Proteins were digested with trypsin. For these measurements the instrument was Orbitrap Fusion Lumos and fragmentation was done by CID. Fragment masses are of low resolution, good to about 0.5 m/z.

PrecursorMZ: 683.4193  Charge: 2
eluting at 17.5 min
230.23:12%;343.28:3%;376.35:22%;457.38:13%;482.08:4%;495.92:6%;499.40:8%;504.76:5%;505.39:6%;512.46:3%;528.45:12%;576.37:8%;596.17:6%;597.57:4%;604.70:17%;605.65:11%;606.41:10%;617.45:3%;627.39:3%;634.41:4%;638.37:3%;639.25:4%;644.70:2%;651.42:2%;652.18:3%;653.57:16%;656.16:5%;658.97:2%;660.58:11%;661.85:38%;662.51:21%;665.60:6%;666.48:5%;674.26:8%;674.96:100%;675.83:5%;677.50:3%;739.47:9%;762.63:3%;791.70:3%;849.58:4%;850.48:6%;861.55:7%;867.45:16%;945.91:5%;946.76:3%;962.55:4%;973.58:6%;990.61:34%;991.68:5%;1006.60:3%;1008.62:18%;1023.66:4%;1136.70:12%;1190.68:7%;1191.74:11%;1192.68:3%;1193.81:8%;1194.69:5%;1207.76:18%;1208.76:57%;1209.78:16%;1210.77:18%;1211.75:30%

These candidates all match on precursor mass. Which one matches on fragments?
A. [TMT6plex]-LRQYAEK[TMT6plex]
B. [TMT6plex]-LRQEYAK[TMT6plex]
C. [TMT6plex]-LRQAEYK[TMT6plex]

[TMT6plex]-LRQYAEK[TMT6plex], listed as A. How many b and y ions does each candidate match? 13 for A, 10 for B and 10 for C.

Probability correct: 99%
What each peak is: y1 376.35, y2 505.39, y3 576.37, y4 739.47, y5 867.45, y6 1023.66, y6++ 512.46, b1 343.28, b2 499.40, b3 627.39, b5 861.55, b6 990.61, y5-H2O 849.58, y5-NH3 850.48, y6-NH3 1006.60, b6-NH3 973.58, a4 762.63, a6 962.55, precursor-H2O++ 674.26, b6 iso1 991.68